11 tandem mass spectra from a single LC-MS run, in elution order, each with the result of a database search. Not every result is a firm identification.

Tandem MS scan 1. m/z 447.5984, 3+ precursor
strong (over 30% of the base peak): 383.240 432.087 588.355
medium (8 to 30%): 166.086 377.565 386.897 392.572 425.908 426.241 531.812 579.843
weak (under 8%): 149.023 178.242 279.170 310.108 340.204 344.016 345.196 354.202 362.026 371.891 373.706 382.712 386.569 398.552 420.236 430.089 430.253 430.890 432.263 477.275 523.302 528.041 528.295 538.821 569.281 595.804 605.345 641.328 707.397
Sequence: KRIHKDGQVLF (about even, 60%)
Measured neutral mass: 1339.773 Da
What each peak is: 166.086: y1, 279.170: y2, 523.302: b9-NH3²⁺, 531.812: b9²⁺, 579.843: b10-NH3²⁺, 588.355: b10²⁺

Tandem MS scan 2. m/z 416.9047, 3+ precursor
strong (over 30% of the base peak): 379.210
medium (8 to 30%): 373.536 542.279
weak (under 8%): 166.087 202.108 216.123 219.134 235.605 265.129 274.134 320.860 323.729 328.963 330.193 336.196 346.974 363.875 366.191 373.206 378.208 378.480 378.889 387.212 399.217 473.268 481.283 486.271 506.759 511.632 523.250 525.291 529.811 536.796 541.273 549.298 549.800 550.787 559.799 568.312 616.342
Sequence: no confident match
Measured neutral mass: 1247.692 Da

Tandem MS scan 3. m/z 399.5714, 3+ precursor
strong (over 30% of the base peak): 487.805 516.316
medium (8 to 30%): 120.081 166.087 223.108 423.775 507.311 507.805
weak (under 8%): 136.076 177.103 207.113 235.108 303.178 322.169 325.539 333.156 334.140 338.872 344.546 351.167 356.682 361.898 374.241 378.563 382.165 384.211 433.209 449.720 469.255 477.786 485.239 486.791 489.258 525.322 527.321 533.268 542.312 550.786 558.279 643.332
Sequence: RRHALIVQGF (highly likely, 90%)
Monoisotopic mass: 1195.6938 Da
Measured neutral mass: 1195.692 Da
What each peak is: 120.081: immonium F, 166.087: y1, 223.108: y2, 333.156: y3-H2O, 334.140: y3-NH3, 351.167: y3, 374.241: b6²⁺, 423.775: b7²⁺, 433.209: y4-NH3, 487.805: b8²⁺, 507.311: b9-H2O²⁺, 507.805: b9-NH3²⁺, 516.316: b9²⁺

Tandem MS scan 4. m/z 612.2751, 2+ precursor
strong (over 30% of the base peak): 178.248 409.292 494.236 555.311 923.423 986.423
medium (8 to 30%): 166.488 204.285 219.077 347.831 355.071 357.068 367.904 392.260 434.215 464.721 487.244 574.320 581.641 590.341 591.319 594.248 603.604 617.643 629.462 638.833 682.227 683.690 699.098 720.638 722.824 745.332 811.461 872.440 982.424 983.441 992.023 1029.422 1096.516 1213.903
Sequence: no reliable match
Measured neutral mass: 1222.536 Da

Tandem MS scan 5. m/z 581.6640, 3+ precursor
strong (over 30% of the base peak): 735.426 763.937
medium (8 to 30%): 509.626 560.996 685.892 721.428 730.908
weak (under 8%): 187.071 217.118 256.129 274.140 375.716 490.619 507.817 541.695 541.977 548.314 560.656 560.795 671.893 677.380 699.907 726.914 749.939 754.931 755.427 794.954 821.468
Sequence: unassigned
Measured neutral mass: 1741.970 Da

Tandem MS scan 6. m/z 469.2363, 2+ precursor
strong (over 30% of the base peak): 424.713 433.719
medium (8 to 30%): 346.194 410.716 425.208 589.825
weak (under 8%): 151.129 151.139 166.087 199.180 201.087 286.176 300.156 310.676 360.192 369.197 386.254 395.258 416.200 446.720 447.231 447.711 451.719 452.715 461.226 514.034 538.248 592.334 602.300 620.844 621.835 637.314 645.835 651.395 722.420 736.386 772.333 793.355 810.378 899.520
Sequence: no peptide assigned
Measured neutral mass: 936.458 Da

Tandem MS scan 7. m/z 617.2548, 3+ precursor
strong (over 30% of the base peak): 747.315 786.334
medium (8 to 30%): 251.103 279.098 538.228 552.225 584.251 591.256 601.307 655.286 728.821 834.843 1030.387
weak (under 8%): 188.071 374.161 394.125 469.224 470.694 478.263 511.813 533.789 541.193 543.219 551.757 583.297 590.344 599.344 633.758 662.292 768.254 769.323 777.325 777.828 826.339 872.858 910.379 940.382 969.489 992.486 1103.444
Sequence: DYDFQRDYYDRMY (almost certain, 99%)
Monoisotopic mass: 1848.7413 Da
Measured neutral mass: 1848.743 Da
What each peak is: 251.103: a2, 279.098: b2, 374.161: y5²⁺, 394.125: b3, 469.224: y3, 470.694: b7²⁺, 541.193: b4, 543.219: b8-H2O²⁺, 552.225: b8²⁺, 584.251: y4, 591.256: y8²⁺, 633.758: b9²⁺, 655.286: y9²⁺, 728.821: y10²⁺, 747.315: y5, 769.323: b11²⁺, 777.325: y11-H2O²⁺, 777.828: y11-NH3²⁺, 786.334: y11²⁺, 834.843: b12²⁺, 910.379: y6, 940.382: b7, 1103.444: b8

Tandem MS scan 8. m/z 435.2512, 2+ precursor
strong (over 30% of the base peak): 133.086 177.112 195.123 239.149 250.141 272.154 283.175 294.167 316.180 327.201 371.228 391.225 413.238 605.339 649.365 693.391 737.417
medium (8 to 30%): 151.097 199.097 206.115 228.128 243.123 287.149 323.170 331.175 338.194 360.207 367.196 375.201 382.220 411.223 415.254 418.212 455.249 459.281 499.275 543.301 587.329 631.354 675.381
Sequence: unidentified
Measured neutral mass: 868.488 Da

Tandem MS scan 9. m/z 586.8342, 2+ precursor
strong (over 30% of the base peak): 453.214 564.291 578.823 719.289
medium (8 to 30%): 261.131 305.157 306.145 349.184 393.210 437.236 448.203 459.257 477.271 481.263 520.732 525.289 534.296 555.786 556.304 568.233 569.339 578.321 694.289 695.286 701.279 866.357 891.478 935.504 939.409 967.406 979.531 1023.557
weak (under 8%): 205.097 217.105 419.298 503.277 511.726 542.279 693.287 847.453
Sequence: not identified
Measured neutral mass: 1171.654 Da

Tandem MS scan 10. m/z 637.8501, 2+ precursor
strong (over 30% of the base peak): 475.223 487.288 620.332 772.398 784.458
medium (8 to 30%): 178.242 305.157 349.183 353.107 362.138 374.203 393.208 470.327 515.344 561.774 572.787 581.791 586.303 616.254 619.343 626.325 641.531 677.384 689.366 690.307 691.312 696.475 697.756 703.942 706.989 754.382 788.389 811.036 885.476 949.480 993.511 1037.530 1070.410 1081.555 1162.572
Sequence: no reliable match
Measured neutral mass: 1273.686 Da

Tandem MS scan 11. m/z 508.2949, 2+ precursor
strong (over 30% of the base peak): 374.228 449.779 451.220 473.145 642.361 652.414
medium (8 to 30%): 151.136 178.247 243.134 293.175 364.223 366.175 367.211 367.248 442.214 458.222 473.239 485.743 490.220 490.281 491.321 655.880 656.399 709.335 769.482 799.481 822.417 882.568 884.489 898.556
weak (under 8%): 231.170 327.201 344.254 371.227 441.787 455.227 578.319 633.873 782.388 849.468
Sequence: NLPIGFLEL (about even, 50%)
Measured neutral mass: 1014.575 Da
What each peak is: 243.134: y2-H2O, 374.228: y3, 578.319: y5, 642.361: b6, 884.489: b8

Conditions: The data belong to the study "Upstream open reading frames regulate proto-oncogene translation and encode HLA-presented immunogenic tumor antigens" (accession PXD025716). The sample was obtained from Homo sapiens. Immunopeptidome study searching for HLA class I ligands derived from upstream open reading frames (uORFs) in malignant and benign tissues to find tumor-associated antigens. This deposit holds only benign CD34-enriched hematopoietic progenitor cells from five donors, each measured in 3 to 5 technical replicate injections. Recorded for this sample: material: CD34-enriched hematopoietic progenitor cells from mobilized blood; clinical group: benign (no hematological malignancy); extract: HLA class I peptides (W6/32 immunoaffinity); method: nano-LC-MS/MS, Orbitrap Fusion Lumos, CID, positive. Protease: none. The fragmentation method was CID.